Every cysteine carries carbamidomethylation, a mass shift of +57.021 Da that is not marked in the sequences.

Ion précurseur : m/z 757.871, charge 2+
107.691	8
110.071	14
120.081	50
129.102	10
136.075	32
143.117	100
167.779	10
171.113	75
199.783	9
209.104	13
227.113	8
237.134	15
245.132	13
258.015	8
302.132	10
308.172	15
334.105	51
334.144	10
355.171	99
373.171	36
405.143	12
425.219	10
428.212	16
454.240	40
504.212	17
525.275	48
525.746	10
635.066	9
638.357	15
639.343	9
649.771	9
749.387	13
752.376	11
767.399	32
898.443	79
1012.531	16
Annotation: 355.171 = y3 +HAQ; 454.240 = y4 +V; 525.275 = y5 +A; 638.357 = y6 +L; 767.399 = y7 +E; 898.443 = y8 +M; 171.113 = b2 +AV; 373.171 = b4 +SD; 504.212 = b5 +M; 749.387 = y7-18; 143.117 = a2; 209.104 = int. HA; 237.134 = int. VH; 245.132 = int. MI; 302.132 = int. VSD; 308.172 = int. AVH; 334.105 = int. SDM; 110.071 = Imm-H
Candidates:
1. AVSDMIMELAVHAQ [0.99]
PTMs: none
Theoretical neutral mass: 1513.7269 Da
Intensity explained: 73%
Bonds covered: 9 of 13
From protein: Structural maintenance of chromosomes protein 3 (SMC3, Q9UQE7)
Organism: Homo sapiens
Measured neutral mass: 1513.727 Da

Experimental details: Taxon: Homo sapiens. Experimental condition: strain: K562; treatment: none (nuclear proteome); extract: nuclear extract, FASP digest; method: label-free, SAX fractionation; fraction: SAX pH 4. Fragmentation = HCD.